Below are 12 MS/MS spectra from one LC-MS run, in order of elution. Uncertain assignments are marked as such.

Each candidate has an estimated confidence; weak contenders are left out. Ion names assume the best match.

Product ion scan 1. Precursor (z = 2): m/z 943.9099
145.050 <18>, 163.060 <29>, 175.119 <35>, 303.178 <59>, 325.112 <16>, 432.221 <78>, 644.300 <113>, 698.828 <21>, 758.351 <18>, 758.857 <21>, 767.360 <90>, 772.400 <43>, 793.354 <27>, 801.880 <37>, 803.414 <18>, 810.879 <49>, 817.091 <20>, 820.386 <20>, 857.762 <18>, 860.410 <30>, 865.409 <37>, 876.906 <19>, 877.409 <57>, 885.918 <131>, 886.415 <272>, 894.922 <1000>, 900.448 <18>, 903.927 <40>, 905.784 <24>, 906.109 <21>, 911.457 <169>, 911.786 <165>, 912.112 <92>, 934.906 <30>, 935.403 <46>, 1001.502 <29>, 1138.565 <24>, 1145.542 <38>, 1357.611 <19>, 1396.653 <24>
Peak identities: 894.922 is precursor-H3PO4 2+ | 644.300 is y5 | 767.360 is y13 2+ | 432.221 is y3 | 303.178 is y2 | 810.879 is y14 2+ | 935.403 is precursor-NH3 2+ | 772.400 is y6 | 1145.542 is b11-H3PO4 | 801.880 is y14-H2O 2+ | 175.119 is y1 | 860.410 is y15 2+ | 934.906 is precursor-H2O 2+ | 1001.502 is y8 | 1396.653 is y12 | 1138.565 is y9 | 758.857 is y13-NH3 2+ | 698.828 is y12 2+ | 1357.611 is b13-H3PO4 | 758.351 is y13-H2O 2+ | 900.448 is y7
ID: S(+79.97)VSHGSNHTQKPDEQR 0.98

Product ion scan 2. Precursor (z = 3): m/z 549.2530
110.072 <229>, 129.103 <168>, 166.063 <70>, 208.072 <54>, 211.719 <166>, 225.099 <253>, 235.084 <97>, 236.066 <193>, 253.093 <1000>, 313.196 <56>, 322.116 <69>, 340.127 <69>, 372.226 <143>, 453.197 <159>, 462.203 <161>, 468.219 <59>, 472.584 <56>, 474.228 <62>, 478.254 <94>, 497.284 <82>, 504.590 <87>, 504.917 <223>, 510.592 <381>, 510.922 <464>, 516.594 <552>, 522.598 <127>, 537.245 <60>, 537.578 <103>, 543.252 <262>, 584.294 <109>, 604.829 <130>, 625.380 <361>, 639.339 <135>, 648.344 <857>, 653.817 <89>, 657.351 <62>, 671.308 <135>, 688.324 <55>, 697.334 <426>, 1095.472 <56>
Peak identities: 253.093 is b2 | 648.344 is y12-H3PO4 2+ | 516.594 is precursor-H3PO4 3+ | 697.334 is y12 2+ | 625.380 is y5 | 543.252 is precursor-H2O 3+ | 225.099 is a2 | 110.072 is imm. H | 129.103 is y1-H2O | 462.203 is b9-H3PO4 2+ | 372.226 is y3 | 604.829 is y11-H3PO4 2+ | 235.084 is b2-H2O | 653.817 is y11 2+ | 340.127 is b3 | 322.116 is b3-H2O | 313.196 is y5 2+ | 688.324 is y12-H2O 2+
ID: DHSSSRPSS(+79.97)PRPQK 0.80

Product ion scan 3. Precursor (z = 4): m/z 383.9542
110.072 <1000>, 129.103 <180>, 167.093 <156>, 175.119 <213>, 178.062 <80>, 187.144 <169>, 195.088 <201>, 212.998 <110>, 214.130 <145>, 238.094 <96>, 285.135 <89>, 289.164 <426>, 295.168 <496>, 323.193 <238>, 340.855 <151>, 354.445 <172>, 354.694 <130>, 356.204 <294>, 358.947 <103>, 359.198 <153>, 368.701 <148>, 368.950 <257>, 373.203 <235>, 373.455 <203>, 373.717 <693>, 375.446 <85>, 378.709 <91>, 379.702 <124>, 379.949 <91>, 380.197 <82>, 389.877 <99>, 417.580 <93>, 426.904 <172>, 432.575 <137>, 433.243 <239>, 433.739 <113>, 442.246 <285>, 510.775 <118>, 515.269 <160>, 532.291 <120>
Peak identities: 110.072 is imm. H | 373.717 is y7 2+ | 295.168 is y8 3+ | 442.246 is y8 2+ | 433.243 is y8-H2O 2+ | 323.193 is y6 2+ | 175.119 is y1 | 515.269 is y5-NH3 | 359.198 is y12 4+ 13C | 340.855 is y9 3+ | 432.575 is y11 3+ | 379.702 is precursor-NH3 4+ | 532.291 is y5 | 510.775 is y9 2+ | 433.739 is y8-NH3 2+ | 358.947 is y12 4+ | 389.877 is y10 3+ | 238.094 is b2 | 379.949 is precursor-NH3 4+ 13C | 285.135 is FH internal | 380.197 is precursor-NH3 4+ 13C2
ID: (+43.01)-GHKFHHTIGGSRR 0.75

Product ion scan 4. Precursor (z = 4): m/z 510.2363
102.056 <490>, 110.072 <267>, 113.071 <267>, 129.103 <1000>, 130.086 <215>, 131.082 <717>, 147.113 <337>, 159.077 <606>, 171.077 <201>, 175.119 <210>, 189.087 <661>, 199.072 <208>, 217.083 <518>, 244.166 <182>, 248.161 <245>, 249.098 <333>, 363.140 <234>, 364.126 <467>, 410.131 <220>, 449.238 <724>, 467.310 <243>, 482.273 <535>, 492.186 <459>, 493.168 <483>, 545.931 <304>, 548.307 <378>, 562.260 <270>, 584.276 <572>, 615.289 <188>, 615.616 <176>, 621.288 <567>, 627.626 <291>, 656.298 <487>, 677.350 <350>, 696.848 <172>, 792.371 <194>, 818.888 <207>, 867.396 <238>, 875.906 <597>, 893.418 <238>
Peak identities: 129.103 is y1-H2O | 449.238 is y4 | 131.082 is a2 | 189.087 is SE-CO internal | 159.077 is b2 | 875.906 is y15 2+ | 584.276 is y15 3+ | 217.083 is SE internal | 102.056 is imm. E | 656.298 is y17 3+ | 548.307 is y5 | 677.350 is y6 | 147.113 is y1 | 248.161 is y2 | 867.396 is y15-NH3 2+ | 893.418 is y8 | 130.086 is y1-NH3 | 199.072 is SE-H2O internal | 818.888 is y14 2+ | 792.371 is y7 | 696.848 is y12 2+
ID: ASENN(+0.98)ENKKETDEVSNTK 0.65; ASEN(+0.98)NENKKETDEVSNTK 0.15; ASENNEN(+0.98)KKETDEVSNTK 0.15
The site of the modification is ambiguous.

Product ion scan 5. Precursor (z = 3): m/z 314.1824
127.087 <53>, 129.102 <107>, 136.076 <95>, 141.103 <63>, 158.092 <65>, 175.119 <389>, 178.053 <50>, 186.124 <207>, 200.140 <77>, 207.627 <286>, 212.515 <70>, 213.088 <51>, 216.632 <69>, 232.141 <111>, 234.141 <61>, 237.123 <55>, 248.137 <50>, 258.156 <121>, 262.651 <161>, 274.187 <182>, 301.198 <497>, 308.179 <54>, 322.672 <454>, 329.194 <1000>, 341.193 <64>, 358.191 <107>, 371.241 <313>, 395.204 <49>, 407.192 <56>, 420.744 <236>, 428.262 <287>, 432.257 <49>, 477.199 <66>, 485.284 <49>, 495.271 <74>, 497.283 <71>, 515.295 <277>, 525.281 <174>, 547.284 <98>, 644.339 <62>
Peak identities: 329.194 is b3 | 301.198 is a3 | 175.119 is y1 | 371.241 is y3 | 428.262 is y4 | 515.295 is y5 | 186.124 is y3 2+ | 274.187 is y2 | 258.156 is b2 | 495.271 is b5-H2O | 497.283 is y5-H2O | 158.092 is y1-NH3 | 308.179 is precursor-H2O 3+ | 248.137 is b5-H2O 2+
ID: R(+14.02)SAPSGPVR 0.90

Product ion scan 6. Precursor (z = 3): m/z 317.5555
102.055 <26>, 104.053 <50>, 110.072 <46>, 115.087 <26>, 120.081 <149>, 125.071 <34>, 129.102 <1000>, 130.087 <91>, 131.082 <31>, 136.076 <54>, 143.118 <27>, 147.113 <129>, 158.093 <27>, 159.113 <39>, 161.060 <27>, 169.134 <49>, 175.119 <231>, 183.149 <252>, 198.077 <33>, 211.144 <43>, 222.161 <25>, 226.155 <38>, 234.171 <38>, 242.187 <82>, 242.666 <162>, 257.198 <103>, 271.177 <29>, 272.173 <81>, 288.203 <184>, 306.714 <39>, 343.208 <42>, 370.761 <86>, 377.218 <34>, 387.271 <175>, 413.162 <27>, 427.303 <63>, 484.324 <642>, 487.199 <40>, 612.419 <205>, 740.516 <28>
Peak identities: 484.324 is y4 | 183.149 is a2 | 175.119 is y1 | 612.419 is y5 | 288.203 is y2 | 387.271 is y3 | 242.666 is y4 2+ | 257.198 is KK internal | 370.761 is y6 2+ | 242.187 is IK internal | 427.303 is y7 2+ | 211.144 is b2 | 306.714 is y5 2+ | 226.155 is KP internal | 234.171 is b4 2+ | 271.177 is y2-NH3 | 740.516 is y6 | 158.093 is y1-NH3
ID: PIKKPVLR 0.99

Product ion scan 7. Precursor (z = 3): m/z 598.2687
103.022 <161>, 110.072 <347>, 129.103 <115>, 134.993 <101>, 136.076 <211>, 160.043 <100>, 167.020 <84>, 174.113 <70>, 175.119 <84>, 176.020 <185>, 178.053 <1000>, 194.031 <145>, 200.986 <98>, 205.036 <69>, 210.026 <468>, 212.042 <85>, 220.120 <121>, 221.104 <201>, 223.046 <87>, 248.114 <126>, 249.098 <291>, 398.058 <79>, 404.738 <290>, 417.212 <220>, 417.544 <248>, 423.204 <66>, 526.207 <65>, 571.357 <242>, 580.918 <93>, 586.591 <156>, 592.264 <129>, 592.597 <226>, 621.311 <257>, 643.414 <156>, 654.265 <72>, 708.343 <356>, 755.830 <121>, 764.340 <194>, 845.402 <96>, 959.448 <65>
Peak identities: 708.343 is y7 | 110.072 is imm. H | 249.098 is b2-NH3 | 621.311 is y6 | 592.597 is precursor-NH3 3+ | 136.076 is imm. Y | 764.340 is y14 2+ | 592.264 is precursor-H2O 3+ | 248.114 is b2-H2O | 755.830 is y14-NH3 2+ | 845.402 is y8 | 175.119 is y1 | 654.265 is b6-NH3 | 423.204 is y8 2+ | 526.207 is b5-NH3 | 959.448 is y9
ID: QHGGYQYNHSGFGQGR 0.90

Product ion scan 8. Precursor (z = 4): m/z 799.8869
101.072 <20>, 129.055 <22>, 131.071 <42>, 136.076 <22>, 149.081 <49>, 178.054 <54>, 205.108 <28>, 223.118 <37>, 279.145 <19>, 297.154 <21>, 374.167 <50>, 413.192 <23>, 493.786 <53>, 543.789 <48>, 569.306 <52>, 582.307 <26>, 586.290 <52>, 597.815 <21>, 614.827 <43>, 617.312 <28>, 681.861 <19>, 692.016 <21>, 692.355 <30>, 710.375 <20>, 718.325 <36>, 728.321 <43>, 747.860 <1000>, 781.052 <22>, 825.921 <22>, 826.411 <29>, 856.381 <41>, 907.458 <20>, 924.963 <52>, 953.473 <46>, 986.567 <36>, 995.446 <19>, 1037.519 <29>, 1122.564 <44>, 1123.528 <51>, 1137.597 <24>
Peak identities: 569.306 is y11 2+ | 1122.564 is y25 2+ | 856.381 is b10 | 692.355 is y23 3+ 13C | 1037.519 is y23 2+ | 1137.597 is y11 | 781.052 is y26 3+ | 692.016 is y23 3+ | 597.815 is y12 2+ | 710.375 is y15 2+ | 101.072 is a2 | 681.861 is y14 2+
ID: GAP(+15.99)GEKGEGGPP(+15.99)GVAGP(+15.99)P(+15.99)GGSGPAGPP(+15.99)GPQGVKGER 0.25

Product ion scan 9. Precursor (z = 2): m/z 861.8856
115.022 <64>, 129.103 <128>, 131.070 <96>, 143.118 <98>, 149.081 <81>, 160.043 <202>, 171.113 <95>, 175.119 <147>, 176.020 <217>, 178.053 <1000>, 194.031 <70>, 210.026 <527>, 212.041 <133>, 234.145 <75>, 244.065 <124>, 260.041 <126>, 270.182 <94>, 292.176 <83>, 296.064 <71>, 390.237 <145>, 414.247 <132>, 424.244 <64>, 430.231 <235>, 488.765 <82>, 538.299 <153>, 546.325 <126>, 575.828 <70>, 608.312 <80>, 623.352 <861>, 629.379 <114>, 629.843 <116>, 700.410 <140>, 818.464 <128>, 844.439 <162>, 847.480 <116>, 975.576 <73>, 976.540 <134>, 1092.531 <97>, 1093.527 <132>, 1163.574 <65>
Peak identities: 390.237 is y4 | 1093.527 is y11 13C | 129.103 is y1-H2O | 546.325 is y6 | 1092.531 is y11 | 234.145 is y2 | 1163.574 is y12
ID: GDNGDTACSNEIGVGVSK 0.90

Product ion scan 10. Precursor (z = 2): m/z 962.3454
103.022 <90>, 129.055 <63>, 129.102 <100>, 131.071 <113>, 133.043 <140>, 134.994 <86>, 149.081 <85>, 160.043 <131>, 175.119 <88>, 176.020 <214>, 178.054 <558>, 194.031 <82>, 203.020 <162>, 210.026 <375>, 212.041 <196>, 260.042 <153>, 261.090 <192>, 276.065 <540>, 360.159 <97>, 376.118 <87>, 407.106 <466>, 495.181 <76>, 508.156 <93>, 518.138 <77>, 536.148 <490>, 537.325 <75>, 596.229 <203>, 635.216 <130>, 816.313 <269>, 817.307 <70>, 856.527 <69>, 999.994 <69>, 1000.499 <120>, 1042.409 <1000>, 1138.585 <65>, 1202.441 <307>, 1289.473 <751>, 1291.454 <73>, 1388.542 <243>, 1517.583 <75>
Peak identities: none
ID: unidentified

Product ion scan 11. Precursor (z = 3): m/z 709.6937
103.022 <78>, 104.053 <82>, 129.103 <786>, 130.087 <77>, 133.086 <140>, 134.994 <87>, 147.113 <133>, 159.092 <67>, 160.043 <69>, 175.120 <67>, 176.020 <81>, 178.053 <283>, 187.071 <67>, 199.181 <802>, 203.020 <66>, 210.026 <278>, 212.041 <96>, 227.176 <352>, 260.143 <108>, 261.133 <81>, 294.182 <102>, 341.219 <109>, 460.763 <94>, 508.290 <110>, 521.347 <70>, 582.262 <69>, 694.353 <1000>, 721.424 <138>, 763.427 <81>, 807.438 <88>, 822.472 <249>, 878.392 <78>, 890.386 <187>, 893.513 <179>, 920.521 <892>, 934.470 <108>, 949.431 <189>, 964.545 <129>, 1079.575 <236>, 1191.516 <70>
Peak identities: 129.103 is y1-H2O | 147.113 is y1 | 104.053 is imm. M | 130.087 is y1-NH3 | 582.262 is b12 2+
ID: NGVGGMAKEATM(+15.99)KGSSSASIVK isolated at M+1 0.45; NGVGGM(+15.99)AKEATMKGSSSASIVK isolated at M+1 0.15
The site of the modification is ambiguous.

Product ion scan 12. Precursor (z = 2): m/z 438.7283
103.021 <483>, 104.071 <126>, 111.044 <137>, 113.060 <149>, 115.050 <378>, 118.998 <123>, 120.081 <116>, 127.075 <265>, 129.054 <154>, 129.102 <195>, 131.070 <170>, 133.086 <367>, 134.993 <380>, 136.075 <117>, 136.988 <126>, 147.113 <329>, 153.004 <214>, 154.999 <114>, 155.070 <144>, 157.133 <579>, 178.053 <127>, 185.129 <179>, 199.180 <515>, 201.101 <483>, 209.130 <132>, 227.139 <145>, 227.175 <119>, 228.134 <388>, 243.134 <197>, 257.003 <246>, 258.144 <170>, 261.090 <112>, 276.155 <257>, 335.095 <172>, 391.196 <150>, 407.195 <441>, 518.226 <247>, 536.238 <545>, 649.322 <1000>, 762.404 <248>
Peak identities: 649.322 is y5 | 536.238 is y4 | 407.195 is y3 | 228.134 is b2 | 115.050 is b1 | 147.113 is y1 | 276.155 is y2 | 762.404 is y6 | 518.226 is y4-H2O | 129.102 is y1-H2O | 258.144 is y2-H2O
ID: (+43.01)-ALIEMEK 0.90

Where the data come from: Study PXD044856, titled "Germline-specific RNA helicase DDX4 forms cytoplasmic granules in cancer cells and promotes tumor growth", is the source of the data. Derived from Homo sapiens. Immunoprecipitation with anti-DDX4 or control IgG; peptides separated on a 15 cm C18 nano-column with a 40 min gradient on Easy-nLC1200 coupled to Q Exactive HF, data-dependent top-10 HCD. Sample conditions: treatment: anti-DDX4 immunoprecipitation; extract: immunoprecipitate. The proteins had been digested by trypsin. Fragment ions were generated by HCD.